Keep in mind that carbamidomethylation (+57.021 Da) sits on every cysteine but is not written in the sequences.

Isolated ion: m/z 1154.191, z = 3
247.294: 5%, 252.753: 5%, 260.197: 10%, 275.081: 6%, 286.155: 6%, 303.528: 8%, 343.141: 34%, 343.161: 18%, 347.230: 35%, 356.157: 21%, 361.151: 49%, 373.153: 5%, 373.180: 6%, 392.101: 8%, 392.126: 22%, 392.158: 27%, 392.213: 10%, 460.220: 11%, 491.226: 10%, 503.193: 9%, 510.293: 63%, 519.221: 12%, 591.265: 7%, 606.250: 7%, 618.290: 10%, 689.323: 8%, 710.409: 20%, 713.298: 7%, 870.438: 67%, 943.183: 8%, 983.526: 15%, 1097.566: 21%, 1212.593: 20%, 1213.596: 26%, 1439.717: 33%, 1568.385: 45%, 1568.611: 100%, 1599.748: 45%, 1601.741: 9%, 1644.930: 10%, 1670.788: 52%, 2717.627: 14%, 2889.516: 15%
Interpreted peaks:
260.197 y2
347.230 y3
510.293 y4
710.409 y6
870.438 y7
983.526 y8
1097.566 y9
1212.593 y10
1439.717 y13
1599.748 y14
1670.788 y15
361.151 b3
460.220 b4
591.265 b5
343.141 b3-H2O
275.081 int. CGG
286.155 int. WV
343.161 int. LDN
356.157 int. PSGN
503.193 int. DNIC
519.221 int. PSGNY
618.290 int. PSGNYV
1213.596 y10 M+1
Shortlist:
1. SSWVMTCAYSPSGNYVACGGLDNICSIYSLK | 0.90
Formula: C149H226N38O49S4; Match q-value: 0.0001; Organism: Schistosoma mansoni

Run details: Organism: Schistosoma mansoni. Conditions of this sample: material: esophageal fragment; time: adult, 45 days after mouse infection. Digest: trypsin.